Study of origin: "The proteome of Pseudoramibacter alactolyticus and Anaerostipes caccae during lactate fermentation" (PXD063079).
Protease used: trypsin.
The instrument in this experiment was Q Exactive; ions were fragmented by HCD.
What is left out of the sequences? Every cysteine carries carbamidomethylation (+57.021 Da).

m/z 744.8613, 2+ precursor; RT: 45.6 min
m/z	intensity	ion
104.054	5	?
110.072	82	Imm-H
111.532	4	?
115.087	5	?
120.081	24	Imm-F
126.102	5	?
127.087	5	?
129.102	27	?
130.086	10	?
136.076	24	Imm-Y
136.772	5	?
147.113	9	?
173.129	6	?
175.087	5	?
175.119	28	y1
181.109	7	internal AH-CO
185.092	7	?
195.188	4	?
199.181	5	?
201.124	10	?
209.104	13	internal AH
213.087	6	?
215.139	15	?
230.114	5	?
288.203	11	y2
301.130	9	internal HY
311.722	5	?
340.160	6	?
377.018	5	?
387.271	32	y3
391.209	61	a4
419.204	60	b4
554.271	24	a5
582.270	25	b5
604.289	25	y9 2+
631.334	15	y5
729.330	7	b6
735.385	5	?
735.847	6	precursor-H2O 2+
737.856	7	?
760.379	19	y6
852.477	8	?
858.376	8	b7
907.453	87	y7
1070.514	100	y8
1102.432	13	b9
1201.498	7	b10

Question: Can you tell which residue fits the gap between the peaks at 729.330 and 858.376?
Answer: The interval measures 129.046 and matches glutamate (E), residue mass 129.043.

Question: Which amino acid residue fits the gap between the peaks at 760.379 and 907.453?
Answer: The residue matching the gap of 147.074 is phenylalanine (F), residue mass 147.068.

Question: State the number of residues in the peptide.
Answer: It has 12 residues.

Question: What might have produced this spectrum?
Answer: [Gln->pyro-Glu]-QVAHYFEEDVLR
Est. probability: 99%